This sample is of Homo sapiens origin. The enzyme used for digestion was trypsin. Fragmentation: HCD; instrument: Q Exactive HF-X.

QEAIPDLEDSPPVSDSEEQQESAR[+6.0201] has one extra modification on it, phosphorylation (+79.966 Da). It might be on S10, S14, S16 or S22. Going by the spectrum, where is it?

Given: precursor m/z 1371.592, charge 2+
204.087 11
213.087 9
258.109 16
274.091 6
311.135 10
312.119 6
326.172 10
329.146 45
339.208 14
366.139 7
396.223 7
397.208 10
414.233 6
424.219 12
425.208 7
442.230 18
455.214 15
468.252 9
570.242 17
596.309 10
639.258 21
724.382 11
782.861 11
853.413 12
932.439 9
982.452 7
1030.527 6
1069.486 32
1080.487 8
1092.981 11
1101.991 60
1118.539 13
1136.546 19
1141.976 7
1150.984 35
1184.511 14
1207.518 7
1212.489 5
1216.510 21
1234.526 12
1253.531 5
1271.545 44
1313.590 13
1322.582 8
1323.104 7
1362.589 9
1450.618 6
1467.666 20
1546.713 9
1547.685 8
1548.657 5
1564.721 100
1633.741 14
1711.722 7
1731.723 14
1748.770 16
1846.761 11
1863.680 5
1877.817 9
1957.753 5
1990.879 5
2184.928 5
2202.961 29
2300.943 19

The answer is S10, corresponding to QEAIPDLEDS[+79.9663]PPVSDSEEQQESAR[+6.0201]. y11 at 1271.545, y13 at 1467.666 and y14 at 1564.721: consistent with S10, not with S14. A modification at S10 accounts for y9 at 1069.486, y11 at 1271.545 and y14 at 1564.721, whereas one at S16 does not. When tested against y9 at 1069.486, y11 at 1271.545 and y14 at 1564.721, the placement at S10 holds and the placement at S22 does not.

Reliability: 99%
Fragment matches: 213.087 PD internal, 258.109 b2, 311.135 b3-H2O, 312.119 b3-NH3, 326.172 IPD internal, 329.146 b3, 339.208 y3, 397.208 AIPD internal, 414.233 a4, 424.219 b4-H2O, 425.208 b4-NH3, 442.230 b4, 455.214 PDLE internal, 468.252 y4, 570.242 PDLED internal, 596.309 y5, 782.861 y14++, 853.413 y7, 982.452 y8, 1069.486 y9, 1080.487 b10-H3PO4, 1101.991 y20-H3PO4++, 1141.976 y20-H2O++, 1150.984 y20++, 1184.511 y10, 1207.518 y21++, 1234.526 y22-NH3++, 1253.531 y11-H2O, 1271.545 y11, 1362.589 prec-H2O++, 1467.666 y13, 1546.713 y14-H2O, 1547.685 y14-NH3, 1564.721 y14, 1633.741 y15-H3PO4, 1731.723 y15, 1748.770 y16-H3PO4, 1846.761 y16, 1877.817 y17-H3PO4, 1990.879 y18-H3PO4, 2202.961 y20-H3PO4, 2300.943 y20